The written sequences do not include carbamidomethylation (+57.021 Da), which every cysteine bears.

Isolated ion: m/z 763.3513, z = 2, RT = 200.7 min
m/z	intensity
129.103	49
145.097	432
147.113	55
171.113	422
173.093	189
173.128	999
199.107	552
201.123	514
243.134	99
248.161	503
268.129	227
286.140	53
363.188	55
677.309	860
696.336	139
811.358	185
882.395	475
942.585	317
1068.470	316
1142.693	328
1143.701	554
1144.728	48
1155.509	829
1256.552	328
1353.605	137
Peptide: TAPTSWADFWDTK
Estimated confidence: very high
Explained intensity: 67%
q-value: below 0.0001
Protein match: Polyamine ABC transporter, periplasmic polyamine-binding protein (PP_0412, Q88QS6)
Residues: 138-150
Taxon: Pseudomonas putida
Precursor neutral mass: 1524.688 Da
Ions assigned: y1 147.113; y2 248.161; y3 363.188; y5 696.336; y6 811.358; y7 882.395; y8 1068.470; y9 1155.509; y10 1256.552; y11 1353.605; y11^2+ 677.309; b2 173.093; y1-H2O 129.103; a2 145.097; internal-PT-CO 171.113; internal-PT 199.107; internal-PTS-H2O 268.129; internal-PTS 286.140

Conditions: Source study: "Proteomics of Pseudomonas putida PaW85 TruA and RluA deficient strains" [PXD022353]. The sample analysed here came from Pseudomonas putida KT2440. Experimental condition: strain: PaW85 (KT2440 isogenic); material: whole cells; genotype: truA deletion; medium: M9 glucose + casamino acids; time: mid-log phase. Enzymatic digestion was performed using trypsin. Note that the instrument was LTQ Orbitrap XL.